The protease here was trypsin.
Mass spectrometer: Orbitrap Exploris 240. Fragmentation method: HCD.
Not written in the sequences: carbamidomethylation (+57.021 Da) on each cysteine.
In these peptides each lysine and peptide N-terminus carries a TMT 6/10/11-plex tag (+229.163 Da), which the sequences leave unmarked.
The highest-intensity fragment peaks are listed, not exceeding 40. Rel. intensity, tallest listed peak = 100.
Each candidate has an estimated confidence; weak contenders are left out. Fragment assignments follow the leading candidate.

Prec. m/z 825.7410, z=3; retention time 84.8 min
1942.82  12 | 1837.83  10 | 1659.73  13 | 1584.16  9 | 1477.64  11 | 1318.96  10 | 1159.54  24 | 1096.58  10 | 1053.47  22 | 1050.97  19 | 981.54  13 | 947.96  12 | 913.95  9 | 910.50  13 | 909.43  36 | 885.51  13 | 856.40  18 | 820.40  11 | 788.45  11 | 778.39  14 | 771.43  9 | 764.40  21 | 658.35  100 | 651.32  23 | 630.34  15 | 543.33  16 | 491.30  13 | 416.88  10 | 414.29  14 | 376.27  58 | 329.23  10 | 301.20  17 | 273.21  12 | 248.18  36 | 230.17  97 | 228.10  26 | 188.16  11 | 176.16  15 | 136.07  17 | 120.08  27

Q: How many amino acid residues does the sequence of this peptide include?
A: The peptide has 16 residues.

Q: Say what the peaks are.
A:
376.27: y1+
491.30: y2+
651.32: y3+
764.40: y4+
1053.47: y6+
1477.64: y9+
909.43: y12++
301.20: b1+
414.29: b2+
543.33: b3+
658.35: b4+
771.43: b5+
630.34: b9++
856.40: b12++
910.50: b6-NH3+
981.54: b7-NH3+
273.21: a1+
120.08: F immonium
136.07: Y immonium
230.17: cleaved tag

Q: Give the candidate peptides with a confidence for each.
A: ALEDLRANFYCELCDK
Estimated confidence: firm